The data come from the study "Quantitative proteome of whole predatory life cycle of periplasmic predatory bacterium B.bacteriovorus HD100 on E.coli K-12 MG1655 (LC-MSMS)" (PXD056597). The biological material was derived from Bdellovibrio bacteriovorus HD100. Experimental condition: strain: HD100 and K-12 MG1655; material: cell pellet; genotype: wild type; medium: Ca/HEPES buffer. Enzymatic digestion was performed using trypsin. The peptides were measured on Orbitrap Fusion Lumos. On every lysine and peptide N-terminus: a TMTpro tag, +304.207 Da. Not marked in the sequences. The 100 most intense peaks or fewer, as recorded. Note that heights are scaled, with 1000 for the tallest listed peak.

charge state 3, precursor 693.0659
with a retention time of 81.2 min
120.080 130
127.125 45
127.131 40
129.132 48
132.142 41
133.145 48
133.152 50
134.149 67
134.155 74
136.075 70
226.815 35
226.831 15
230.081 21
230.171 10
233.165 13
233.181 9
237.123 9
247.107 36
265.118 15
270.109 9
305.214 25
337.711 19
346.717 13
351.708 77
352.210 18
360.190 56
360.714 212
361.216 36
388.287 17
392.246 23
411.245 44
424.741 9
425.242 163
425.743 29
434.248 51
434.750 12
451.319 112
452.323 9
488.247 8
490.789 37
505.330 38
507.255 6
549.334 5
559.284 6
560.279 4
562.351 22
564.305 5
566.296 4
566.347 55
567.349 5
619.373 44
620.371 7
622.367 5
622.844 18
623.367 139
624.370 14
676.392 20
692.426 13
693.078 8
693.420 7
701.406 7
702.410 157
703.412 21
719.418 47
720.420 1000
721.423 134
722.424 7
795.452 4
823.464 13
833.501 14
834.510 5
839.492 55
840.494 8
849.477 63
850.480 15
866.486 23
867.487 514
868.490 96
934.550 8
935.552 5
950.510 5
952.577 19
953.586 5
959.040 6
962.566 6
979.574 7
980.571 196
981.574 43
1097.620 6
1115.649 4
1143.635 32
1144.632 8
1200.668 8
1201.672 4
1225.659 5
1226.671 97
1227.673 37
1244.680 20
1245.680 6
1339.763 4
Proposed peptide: SIGGTFIYTIPGDK, 0.50; or SIGGTFIYTLPGDK, 0.50
Peak assignments for the leading candidate:
451.319  y1
566.347  y2
623.367  y3
360.714  y4^2+
833.501  y5
934.550  y6
1097.620  y7
392.246  b1
505.330  b2
562.351  b3
619.373  b4
720.420  b5
867.487  b6
980.571  b7
1143.635  b8
1244.680  b9
351.708  y4-H2O^2+
702.410  b5-H2O
849.477  b6-H2O
962.566  b7-H2O
1226.671  b9-H2O
1339.763  b10-H2O
692.426  a5
839.492  a6
952.577  a7
237.123  int(YT-CO)
247.107  int(YT-H2O)
265.118  int(YT)
270.109  int(PGD)
120.080  imm. F
136.075  imm. Y
305.214  tag ion
127.125  reporter
127.131  reporter
129.132  reporter
132.142  reporter
133.145  reporter
133.152  reporter
134.149  reporter
134.155  reporter
352.210  y4-H2O^2+ M+1
361.216  y4^2+ M+1
452.323  y1 M+1
567.349  y2 M+1
620.371  b4 M+1
624.370  y3 M+1
703.412  b5-H2O M+1
721.423  b5 M+1
722.424  b5 M+2
834.510  y5 M+1
840.494  a6 M+1
850.480  b6-H2O M+1
868.490  b6 M+1
935.552  y6 M+1
953.586  a7 M+1
981.574  b7 M+1
1144.632  b8 M+1
1227.673  b9-H2O M+1
1245.680  b9 M+1